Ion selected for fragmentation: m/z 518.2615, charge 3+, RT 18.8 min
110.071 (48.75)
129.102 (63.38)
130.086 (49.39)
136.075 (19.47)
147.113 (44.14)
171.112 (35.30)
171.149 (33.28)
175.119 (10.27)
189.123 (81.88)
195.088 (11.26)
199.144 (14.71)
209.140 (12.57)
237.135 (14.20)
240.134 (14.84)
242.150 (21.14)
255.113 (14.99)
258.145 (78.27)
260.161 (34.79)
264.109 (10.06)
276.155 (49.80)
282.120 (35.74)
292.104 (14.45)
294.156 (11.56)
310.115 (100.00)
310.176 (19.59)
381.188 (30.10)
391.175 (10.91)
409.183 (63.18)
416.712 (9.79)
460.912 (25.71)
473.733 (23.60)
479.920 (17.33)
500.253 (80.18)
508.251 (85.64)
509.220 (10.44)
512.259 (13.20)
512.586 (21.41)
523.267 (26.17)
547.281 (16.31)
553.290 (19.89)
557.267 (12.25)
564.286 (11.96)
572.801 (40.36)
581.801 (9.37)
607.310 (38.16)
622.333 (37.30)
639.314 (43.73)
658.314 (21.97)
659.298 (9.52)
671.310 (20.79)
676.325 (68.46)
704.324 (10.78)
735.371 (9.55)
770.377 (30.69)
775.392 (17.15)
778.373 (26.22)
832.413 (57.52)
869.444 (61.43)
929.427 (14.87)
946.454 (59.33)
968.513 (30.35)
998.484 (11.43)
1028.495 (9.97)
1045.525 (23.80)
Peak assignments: 147.113 y_1, 276.155 y_2, 547.281 y_4, 676.325 y_5, 775.392 y_6, 832.413 y_7, 416.712 y_7²⁺, 946.454 y_8, 473.733 y_8²⁺, 1045.525 y_9, 523.267 y_9²⁺, 572.801 y_10²⁺, 622.333 y_11²⁺, 460.912 y_12³⁺, 479.920 y_13³⁺, 310.115 b_3, 409.183 b_4, 508.251 b_5, 581.801 b_11²⁺, 639.314 b_12²⁺, 129.102 y_1-H2O, 130.086 y_1-NH3, 258.145 y_2-H2O, 658.314 y_5-H2O, 659.298 y_5-NH3, 929.427 y_8-NH3, 1028.495 y_9-NH3, 564.286 y_10-NH3²⁺, 292.104 b_3-H2O, 282.120 a_3, 381.188 a_4, 512.259 p-H2O³⁺, 512.586 p-NH3³⁺, 171.149 int VV-CO, 195.088 int GH, 199.144 int VV, 209.140 int HV-CO, 237.135 int HV, 294.156 int GHV, 110.071 Imm-H
Peptide matches:
1. N[+0.9840]GHVVVNGVERDEK: 0.95
Modified residues: deamidation on N1 | Formula: C64H105N21O24 | Monoisotopic mass: 1551.7641 Da | Mass error: -0.9 ppm | Bonds covered: 13 of 13 | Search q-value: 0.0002 | Measured neutral mass: 1551.763 Da

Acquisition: This sample is of Lathyrus oleraceus origin. Sample details: material: chloroplast membrane fraction; extract: sucrose gradient membrane fraction, in-gel tryptic digest. Protein cleavage by trypsin. Instrument for these spectra: Orbitrap Eclipse.